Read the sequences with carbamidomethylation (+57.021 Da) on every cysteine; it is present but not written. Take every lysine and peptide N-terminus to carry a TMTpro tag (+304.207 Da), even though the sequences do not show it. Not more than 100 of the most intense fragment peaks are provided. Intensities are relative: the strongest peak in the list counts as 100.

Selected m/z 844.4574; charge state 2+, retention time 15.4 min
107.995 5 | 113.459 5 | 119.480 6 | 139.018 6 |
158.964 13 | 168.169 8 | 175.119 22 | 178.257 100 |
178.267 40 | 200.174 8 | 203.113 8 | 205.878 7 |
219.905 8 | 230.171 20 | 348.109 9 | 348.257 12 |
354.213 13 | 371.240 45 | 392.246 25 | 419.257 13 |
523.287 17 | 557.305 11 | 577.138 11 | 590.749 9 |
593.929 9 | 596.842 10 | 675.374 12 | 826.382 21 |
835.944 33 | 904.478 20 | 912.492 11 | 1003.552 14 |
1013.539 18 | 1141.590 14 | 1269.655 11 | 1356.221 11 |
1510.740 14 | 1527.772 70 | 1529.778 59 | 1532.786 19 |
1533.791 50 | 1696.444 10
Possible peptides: {"NQQTQVQGEPVR": "very high, 99%"}
Chemical formula: C64[13C]7H119N21[15N]2O24; Calculated mass: 1686.8974 Da; Mass error: +1.7 ppm; Explained intensity: 29%; Bonds covered: 9 of 11; Protein: Isoform 3 of Titin (Ttn, A2ASS6-3); Protein positions: 4228-4239; Measured neutral mass: 1686.900 Da
Identified fragments: y1 (175.12), y3 (371.24), y5 (557.31), y8 (912.49), y9 (1013.54), y10 (1141.59), y11 (1269.66), b1 (419.26), b3 (675.37), b5 (904.48), b6 (1003.55), y3-NH3 (354.21), parent-NH3²⁺ (835.94)

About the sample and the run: The specimen is from Mus musculus. Recorded for this sample: material: heart. Proteins were digested with trypsin. These are HCD spectra acquired on Orbitrap Fusion Lumos.